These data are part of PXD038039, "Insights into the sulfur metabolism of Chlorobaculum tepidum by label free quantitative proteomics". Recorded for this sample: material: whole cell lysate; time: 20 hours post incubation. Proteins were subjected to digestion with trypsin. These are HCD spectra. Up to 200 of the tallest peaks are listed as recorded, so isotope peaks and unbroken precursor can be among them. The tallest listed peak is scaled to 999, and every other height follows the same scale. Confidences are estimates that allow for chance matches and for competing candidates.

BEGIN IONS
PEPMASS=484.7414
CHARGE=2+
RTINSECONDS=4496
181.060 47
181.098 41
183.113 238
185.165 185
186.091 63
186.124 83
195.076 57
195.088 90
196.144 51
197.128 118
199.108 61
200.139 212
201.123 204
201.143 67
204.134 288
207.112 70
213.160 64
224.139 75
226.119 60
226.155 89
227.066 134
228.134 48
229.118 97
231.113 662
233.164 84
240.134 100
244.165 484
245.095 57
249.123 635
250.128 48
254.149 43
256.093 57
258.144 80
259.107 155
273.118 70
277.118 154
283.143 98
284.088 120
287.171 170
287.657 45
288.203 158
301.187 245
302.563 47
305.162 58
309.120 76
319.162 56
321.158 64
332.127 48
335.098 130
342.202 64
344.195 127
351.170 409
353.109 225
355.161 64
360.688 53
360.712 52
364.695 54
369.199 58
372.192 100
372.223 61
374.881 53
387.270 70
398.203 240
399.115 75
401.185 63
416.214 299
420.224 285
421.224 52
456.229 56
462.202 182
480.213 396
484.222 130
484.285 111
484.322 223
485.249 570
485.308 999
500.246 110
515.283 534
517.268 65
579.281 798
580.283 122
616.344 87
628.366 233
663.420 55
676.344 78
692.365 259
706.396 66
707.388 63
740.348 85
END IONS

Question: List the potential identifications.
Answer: EFIVEM[Oxidation]GK [99%]

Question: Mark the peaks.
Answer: 579.281 (y5); 249.123 (a2); 515.283 (y5-CH4SO); 351.170 (y3); 480.213 (y4); 416.214 (y4-CH4SO); 204.134 (y2); 420.224 (y7 2+); 692.365 (y6); 628.366 (y6-CH4SO); 462.202 (y4-H2O); 287.171 (y3-CH4SO); 259.107 (b2-H2O); 277.118 (b2); 580.283 (y5 iso1); 372.192 (b3-H2O); 186.124 (y2-H2O); 342.202 (internal IVE); 250.128 (a2 iso1)

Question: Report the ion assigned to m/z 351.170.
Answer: The peak at m/z 351.170 is y3: the last 3 residues (MGK), charge 1+.

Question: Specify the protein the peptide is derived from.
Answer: Deoxyhypusine synthase-like protein (CT0011, Q8KGF7), residues 163 to 170.

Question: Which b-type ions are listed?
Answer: b2.

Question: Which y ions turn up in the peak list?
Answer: y2, y3, y4, y5, y6 and y7.